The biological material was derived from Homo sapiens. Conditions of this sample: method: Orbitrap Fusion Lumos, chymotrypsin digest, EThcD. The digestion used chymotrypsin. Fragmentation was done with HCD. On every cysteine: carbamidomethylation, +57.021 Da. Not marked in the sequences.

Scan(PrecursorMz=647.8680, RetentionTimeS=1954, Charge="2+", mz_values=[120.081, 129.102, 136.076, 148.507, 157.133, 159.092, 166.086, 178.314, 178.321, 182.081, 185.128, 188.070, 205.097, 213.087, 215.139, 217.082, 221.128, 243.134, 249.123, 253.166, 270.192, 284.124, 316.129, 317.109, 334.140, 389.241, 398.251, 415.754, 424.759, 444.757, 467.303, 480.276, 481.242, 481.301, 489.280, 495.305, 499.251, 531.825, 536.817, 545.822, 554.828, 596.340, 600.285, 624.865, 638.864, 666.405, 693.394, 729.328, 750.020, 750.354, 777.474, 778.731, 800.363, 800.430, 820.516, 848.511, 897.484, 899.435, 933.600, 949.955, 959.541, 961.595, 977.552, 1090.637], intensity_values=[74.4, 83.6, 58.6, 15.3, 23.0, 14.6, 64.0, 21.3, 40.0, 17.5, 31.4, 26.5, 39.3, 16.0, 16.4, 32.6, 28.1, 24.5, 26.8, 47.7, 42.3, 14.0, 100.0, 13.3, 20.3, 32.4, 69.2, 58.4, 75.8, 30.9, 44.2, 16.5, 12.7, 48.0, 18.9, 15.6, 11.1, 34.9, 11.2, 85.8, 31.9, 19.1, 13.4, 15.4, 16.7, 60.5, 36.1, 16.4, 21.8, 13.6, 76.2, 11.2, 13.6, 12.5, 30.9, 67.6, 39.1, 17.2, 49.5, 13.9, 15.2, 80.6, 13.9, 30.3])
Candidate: IRQPPGKALEW, 99%
PTMs: none
Chemical formula: C60H95N17O15
Calculated mass: 1293.7194 Da
Mass error: +1.6 ppm
Share of listed intensity explained: 54%
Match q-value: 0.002
Neutral mass: 1293.721 Da
Peak annotations:
y2-H2O: 316.129
b10++: 545.822
b9: 961.595
b7: 777.474
b8++: 424.759
b3: 398.251
b8: 848.511
b8-H2O++: 415.754
a9: 933.600
b9++: 481.301
b2-NH3: 253.166
b2: 270.192
y1: 205.097
y8: 897.484
b7++: 389.241
internal-AL: 185.128
a8: 820.516
b10: 1090.637
internal-LE: 243.134
internal-AL-CO: 157.133
y2: 334.140
internal-PGKALE: 596.340
parent-H2O++: 638.864
internal-LE-CO: 215.139
b4: 495.305
Imm-W: 159.092
y7: 800.430
b10-H2O++: 536.817